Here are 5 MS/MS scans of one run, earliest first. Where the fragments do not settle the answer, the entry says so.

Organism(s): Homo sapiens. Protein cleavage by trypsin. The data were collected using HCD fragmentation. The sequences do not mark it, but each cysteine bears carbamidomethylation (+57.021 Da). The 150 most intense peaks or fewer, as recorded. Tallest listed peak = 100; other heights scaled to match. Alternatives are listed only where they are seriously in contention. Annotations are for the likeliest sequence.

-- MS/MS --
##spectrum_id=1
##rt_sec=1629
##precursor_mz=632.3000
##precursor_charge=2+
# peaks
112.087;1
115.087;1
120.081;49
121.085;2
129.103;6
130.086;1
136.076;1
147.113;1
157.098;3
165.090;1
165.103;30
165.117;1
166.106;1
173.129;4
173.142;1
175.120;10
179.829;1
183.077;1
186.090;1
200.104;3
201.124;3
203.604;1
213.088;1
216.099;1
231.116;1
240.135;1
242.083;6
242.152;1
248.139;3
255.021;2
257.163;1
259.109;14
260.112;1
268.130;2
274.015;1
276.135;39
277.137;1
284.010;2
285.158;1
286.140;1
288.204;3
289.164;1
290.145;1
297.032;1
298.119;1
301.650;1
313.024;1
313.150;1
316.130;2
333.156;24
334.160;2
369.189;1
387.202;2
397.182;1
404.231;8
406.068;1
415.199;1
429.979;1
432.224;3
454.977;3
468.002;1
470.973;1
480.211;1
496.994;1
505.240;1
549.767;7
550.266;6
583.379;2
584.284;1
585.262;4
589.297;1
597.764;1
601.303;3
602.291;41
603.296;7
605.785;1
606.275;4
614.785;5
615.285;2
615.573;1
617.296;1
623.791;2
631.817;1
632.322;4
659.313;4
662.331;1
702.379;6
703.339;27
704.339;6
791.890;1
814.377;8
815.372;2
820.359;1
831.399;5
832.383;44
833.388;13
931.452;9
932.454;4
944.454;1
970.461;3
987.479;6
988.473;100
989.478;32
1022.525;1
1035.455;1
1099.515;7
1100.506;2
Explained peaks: 175.120 [y1+], 290.145 [y2+], 505.240 [y4+], 602.291 [y5+], 301.650 [y5++], 703.339 [y6+], 832.383 [y7+], 931.452 [y8+], 988.473 [y9+], 276.135 [b2+], 333.156 [b3+], 432.224 [b4+], 584.284 [y5-H2O+], 585.262 [y5-NH3+], 814.377 [y7-H2O+], 970.461 [y9-H2O+], 1099.515 [y10-NH3+], 549.767 [y10-H2O++], 259.109 [b2-NH3+], 316.130 [b3-NH3+], 415.199 [b4-NH3+], 248.139 [a2+], 404.231 [a4+], 623.791 [prec-NH3++], 129.103 [int(GV-CO)], 157.098 [int(GV)], 186.090 [int(QG)], 216.099 [int(SQ)], 268.130 [int(GVE-H2O)], 285.158 [int(QGV)], 286.140 [int(GVE)], 313.150 [int(PSQ)], 112.087 [R-NH3 immonium], 120.081 [F immonium], 121.085 [F immonium 13C], 260.112 [b2-NH3+ 13C], 277.137 [b2+ 13C], 334.160 [b3+ 13C], 550.266 [y10-H2O++ 13C], 603.296 [y5+ 13C], 704.339 [y6+ 13C], 833.388 [y7+ 13C], 932.454 [y8+ 13C], 989.478 [y9+ 13C]
Ranked matches:
1) FQGVETPSQN(+0.98)R (60%)
2) FQGVETPSQ(+0.98)NR (30%)

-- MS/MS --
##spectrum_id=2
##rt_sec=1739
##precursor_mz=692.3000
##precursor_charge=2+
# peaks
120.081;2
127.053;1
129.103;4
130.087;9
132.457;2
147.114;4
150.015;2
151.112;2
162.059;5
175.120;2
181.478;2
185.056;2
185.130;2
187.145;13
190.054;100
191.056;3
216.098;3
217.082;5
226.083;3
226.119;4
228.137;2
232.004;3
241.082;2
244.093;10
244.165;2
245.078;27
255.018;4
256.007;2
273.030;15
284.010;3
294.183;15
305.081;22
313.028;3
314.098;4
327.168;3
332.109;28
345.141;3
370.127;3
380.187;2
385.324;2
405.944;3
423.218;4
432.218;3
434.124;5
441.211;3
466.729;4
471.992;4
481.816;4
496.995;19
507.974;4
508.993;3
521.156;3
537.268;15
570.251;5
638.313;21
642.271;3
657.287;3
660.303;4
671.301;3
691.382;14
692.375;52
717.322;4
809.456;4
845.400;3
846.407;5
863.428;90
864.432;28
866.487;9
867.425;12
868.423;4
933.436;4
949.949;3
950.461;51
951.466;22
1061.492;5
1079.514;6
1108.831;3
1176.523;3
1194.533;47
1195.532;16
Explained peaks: 147.114 [y1+], 294.183 [y2+], 537.268 [y4+], 638.313 [y5+], 863.428 [y7+], 432.218 [y7++], 950.461 [y8+], 1079.514 [y9+], 129.103 [y1-H2O+], 130.087 [y1-NH3+], 846.407 [y7-NH3+], 933.436 [y8-NH3+], 466.729 [y8-H2O++], 1061.492 [y9-H2O+], 1176.523 [y10-NH3+], 660.303 [prec-CH4SO++], 327.168 [int(PQT)], 345.141 [int(TNE)], 441.211 [int(PQTN)], 570.251 [int(PQTNE)], 717.322 [int(PQTNEF)], 120.081 [F immonium], 864.432 [y7+ 13C], 951.466 [y8+ 13C]
Ranked matches:
1) (+43.01)-M(+15.99)NESPQTNEFK (99%)
Modifications: carbamylation on the N-terminus and oxidation on M1
Bond coverage: 7 of 10

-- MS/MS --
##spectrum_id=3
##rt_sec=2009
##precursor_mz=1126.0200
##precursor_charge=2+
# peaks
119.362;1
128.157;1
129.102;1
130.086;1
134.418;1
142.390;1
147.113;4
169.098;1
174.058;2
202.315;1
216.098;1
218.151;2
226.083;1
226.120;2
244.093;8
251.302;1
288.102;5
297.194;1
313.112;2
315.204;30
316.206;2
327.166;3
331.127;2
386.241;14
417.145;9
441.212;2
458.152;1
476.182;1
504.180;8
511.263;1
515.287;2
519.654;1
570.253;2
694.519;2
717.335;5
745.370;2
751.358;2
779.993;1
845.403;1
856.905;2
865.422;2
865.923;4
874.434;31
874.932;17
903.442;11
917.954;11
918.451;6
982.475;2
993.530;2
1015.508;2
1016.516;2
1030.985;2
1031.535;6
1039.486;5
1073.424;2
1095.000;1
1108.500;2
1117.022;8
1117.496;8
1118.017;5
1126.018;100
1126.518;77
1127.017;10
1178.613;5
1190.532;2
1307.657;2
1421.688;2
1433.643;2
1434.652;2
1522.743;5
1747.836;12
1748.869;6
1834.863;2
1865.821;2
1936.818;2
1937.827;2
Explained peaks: 147.113 [y1+], 218.151 [y2+], 315.204 [y3+], 386.241 [y4+], 515.287 [y5+], 745.370 [y7+], 903.442 [y9+], 1031.535 [y10+], 1178.613 [y11+], 1307.657 [y12+], 1421.688 [y13+], 1522.743 [y14+], 1747.836 [y16+], 874.434 [y16++], 1834.863 [y17+], 917.954 [y17++], 982.475 [y18++], 1039.486 [y19++], 174.058 [b1+], 288.102 [b2+], 417.145 [b3+], 504.180 [b4+], 1073.424 [b9+], 1865.821 [b16+], 1936.818 [b17+], 129.102 [y1-H2O+], 130.086 [y1-NH3+], 297.194 [y3-H2O+], 865.422 [y16-H2O++], 865.923 [y16-NH3++], 1030.985 [y19-NH3++], 476.182 [a4+], 1117.022 [prec-H2O++], 1117.496 [prec-NH3++], 1126.018 [prec++], 169.098 [int(AP)], 216.098 [int(TN)], 226.083 [int(NE-H2O)], 226.120 [int(PQ)], 244.093 [int(NE)], 327.166 [int(PQT)], 331.127 [int(NES)], 441.212 [int(PQTN)], 570.253 [int(PQTNE)], 316.206 [y3+ 13C], 874.932 [y16++ 13C], 918.451 [y17++ 13C], 1126.518 [prec++ 13C], 1127.017 [prec++ 13C2], 1937.827 [b17+ 13C]
Ranked matches:
1) (+42.01)-MNESPQTNEFKGTTEEAPAK (99%)
Modifications: acetylation on the N-terminus
Bond coverage: 16 of 19

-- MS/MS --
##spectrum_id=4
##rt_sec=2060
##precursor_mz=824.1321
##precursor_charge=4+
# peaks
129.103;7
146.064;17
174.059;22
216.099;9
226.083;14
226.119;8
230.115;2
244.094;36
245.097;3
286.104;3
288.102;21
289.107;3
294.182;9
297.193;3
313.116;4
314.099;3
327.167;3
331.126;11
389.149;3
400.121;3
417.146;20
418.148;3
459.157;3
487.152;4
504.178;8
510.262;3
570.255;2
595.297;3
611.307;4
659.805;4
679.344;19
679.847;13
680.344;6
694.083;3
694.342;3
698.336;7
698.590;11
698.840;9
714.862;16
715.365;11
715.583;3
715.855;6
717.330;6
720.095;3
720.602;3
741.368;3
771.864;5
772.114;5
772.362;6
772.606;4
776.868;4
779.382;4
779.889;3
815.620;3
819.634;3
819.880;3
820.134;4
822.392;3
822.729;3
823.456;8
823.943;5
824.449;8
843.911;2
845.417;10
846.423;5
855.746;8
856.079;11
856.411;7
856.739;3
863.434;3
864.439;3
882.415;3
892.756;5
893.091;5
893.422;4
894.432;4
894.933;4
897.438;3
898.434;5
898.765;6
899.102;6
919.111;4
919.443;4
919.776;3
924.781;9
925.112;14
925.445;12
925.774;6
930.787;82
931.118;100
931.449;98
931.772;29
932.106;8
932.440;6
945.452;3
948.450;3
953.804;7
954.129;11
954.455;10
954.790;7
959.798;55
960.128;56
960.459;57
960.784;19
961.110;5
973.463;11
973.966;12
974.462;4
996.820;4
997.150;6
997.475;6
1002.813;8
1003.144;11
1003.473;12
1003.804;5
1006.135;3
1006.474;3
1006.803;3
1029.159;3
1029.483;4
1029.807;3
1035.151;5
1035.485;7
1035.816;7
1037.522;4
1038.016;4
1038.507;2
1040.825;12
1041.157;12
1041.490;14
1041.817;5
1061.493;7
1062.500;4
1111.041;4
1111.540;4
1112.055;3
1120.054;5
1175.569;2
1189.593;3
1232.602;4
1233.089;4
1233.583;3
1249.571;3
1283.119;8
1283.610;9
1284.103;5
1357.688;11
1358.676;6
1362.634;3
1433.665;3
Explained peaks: 294.182 [y2+], 510.262 [y4+], 611.307 [y5+], 845.417 [y7+], 1061.493 [y9+], 1189.593 [y10+], 595.297 [y10++], 1357.688 [y12+], 679.344 [y12++], 714.862 [y13++], 779.382 [y14++], 843.911 [y15++], 973.463 [y18++], 1037.522 [y19++], 1111.041 [y20++], 1175.569 [y21++], 1232.602 [y22++], 1283.119 [y23++], 855.746 [y23+++], 898.434 [y24+++], 930.787 [y25+++], 959.798 [y26+++], 720.095 [y26++++], 1002.813 [y27+++], 1040.825 [y28+++], 174.059 [b1+], 288.102 [b2+], 417.146 [b3+], 504.178 [b4+], 129.103 [y1-H2O+], 400.121 [b3-NH3+], 487.152 [b4-NH3+], 146.064 [a1+], 389.149 [a3+], 819.634 [prec-H2O++++], 819.880 [prec-NH3++++], 216.099 [int(TN)], 226.083 [int(NE-H2O)], 226.119 [int(PQ)], 230.115 [int(QT)], 244.094 [int(NE)], 297.193 [int(PAK)], 313.116 [int(NES-H2O)], 327.167 [int(PQT)], 331.126 [int(NES)], 570.255 [int(PQTNE)], 245.097 [int(NE) 13C], 289.107 [b2+ 13C], 418.148 [b3+ 13C], 679.847 [y12++ 13C], 680.344 [y12++ 13C2], 715.365 [y13++ 13C], 779.889 [y14++ 13C], 820.134 [prec-NH3++++ 13C], 846.423 [y7+ 13C], 856.079 [y23+++ 13C], 856.411 [y23+++ 13C2], 856.739 [y23+++ 13C3], 898.765 [y24+++ 13C], 899.102 [y24+++ 13C2], 931.118 [y25+++ 13C], 931.449 [y25+++ 13C2], 960.128 [y26+++ 13C], 960.459 [y26+++ 13C2], 973.966 [y18++ 13C], 974.462 [y18++ 13C2], 1003.144 [y27+++ 13C], 1003.473 [y27+++ 13C2], 1003.804 [y27+++ 13C3], 1038.016 [y19++ 13C], 1041.157 [y28+++ 13C], 1041.490 [y28+++ 13C2], 1041.817 [y28+++ 13C3], 1062.500 [y9+ 13C], 1111.540 [y20++ 13C], 1283.610 [y23++ 13C], 1284.103 [y23++ 13C2]
Ranked matches:
1) (+42.01)-MNESPQTNEFKGTTEEAPAKESPHTSEFK (99%)
Modifications: acetylation on the N-terminus
Bond coverage: 21 of 28

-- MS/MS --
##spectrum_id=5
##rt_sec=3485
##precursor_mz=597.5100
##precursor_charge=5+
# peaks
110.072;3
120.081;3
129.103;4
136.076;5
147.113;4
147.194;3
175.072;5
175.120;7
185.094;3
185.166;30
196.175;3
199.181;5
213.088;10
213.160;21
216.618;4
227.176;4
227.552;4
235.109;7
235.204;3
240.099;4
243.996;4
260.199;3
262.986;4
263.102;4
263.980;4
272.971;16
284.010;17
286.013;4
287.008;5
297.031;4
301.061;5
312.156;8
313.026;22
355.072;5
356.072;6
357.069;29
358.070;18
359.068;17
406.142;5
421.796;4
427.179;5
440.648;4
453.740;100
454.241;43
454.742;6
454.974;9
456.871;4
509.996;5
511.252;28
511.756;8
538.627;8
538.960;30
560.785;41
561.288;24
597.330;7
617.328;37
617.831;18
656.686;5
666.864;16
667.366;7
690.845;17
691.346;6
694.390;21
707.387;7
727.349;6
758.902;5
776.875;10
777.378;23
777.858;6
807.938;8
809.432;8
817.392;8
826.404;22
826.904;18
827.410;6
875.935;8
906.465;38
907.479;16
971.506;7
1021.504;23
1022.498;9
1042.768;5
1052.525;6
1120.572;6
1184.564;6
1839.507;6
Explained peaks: 175.120 [y1+], 694.390 [y5+], 906.465 [y7+], 453.740 [y7++], 1021.504 [y8+], 511.252 [y8++], 1120.572 [y9+], 560.785 [y9++], 617.328 [y10++], 666.864 [y11++], 263.102 [b2+], 727.349 [b6+], 1184.564 [b10+], 690.845 [b12++], 776.875 [b14++], 826.404 [b15++], 875.935 [b16++], 707.387 [y12-H2O++], 817.392 [b15-H2O++], 235.109 [a2+], 185.094 [int(DP-CO)], 185.166 [int(VL-CO)], 213.088 [int(DP)], 213.160 [int(VL)], 312.156 [int(VDP)], 110.072 [H immonium], 120.081 [F immonium], 136.076 [Y immonium], 454.241 [y7++ 13C], 454.742 [y7++ 13C2], 511.756 [y8++ 13C], 561.288 [y9++ 13C], 617.831 [y10++ 13C], 667.366 [y11++ 13C], 691.346 [b12++ 13C], 826.904 [b15++ 13C], 827.410 [b15++ 13C2], 1022.498 [y8+ 13C]
Ranked matches:
1) DFVDHLDKVDPVDGVVLVDPDYLKDR (90%)
Modifications: none
Bond coverage: 12 of 25